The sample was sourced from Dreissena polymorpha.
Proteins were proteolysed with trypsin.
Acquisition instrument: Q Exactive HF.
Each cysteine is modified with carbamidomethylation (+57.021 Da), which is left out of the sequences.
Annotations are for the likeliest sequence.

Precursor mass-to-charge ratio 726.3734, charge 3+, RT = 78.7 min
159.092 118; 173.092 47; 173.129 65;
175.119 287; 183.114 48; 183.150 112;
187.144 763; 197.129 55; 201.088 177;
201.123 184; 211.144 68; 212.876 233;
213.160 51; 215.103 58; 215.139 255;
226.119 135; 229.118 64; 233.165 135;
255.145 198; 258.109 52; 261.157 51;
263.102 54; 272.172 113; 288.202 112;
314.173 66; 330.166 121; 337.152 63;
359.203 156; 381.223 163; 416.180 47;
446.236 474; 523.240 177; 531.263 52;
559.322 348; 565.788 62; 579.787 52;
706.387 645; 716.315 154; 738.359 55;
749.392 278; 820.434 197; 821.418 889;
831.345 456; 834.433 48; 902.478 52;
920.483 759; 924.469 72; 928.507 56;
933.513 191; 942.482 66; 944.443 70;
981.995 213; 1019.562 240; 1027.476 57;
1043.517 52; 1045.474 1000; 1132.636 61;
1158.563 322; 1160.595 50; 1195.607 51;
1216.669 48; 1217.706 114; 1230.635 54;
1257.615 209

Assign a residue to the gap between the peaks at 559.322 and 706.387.
Observed difference: 147.065. Matching residue: phenylalanine (F). Residue mass: 147.068.

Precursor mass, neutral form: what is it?
Taking the proton mass 1.00728 off the m/z and then multiplying by 3 gives 2176.098 Da.

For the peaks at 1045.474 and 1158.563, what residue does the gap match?
The gap comes to 113.089. The residue that fits is leucine or isoleucine (L/I), residue mass 113.084.

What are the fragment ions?
internal IS-CO (173.129), y_1 (175.119), internal IS-H2O (183.114), a_2 (187.144), b_2-H2O (197.129), internal IS (201.123), internal IV (213.160), internal VD (215.103), b_2 (215.139), internal LD (229.118), y_2-NH3 (255.145), internal DF (263.102), y_2 (272.172), internal VVD (314.173), b_3 (330.166), y_3 (359.203), y_4 (446.236), b_10^2+ (523.240), y_5 (559.322), b_11^2+ (579.787), y_6 (706.387), y_7 (821.418), y_8-H2O (902.478), y_8 (920.483), y_17^2+ (924.469), y_18^2+ (981.995), y_9 (1019.562), b_10 (1045.474), y_10 (1132.636), b_11 (1158.563), y_11-NH3 (1230.635), b_12 (1257.615)

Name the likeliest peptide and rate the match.
TLDACRGGVDIVVDFISSPR
Assignment confidence: 99%

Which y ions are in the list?
y1, y2, y3, y4, y5, y6, y7, y8, y9, y10, y17 and y18.

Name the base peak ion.
You are looking at b_10 at m/z 1045.474, which corresponds to the first 10 residues (TLDACRGGVD), charge 1+.

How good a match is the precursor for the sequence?
Taking 726.3722 as the calculated m/z, the error equals +1.7 ppm.

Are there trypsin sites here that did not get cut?
1 left uncut: after R6.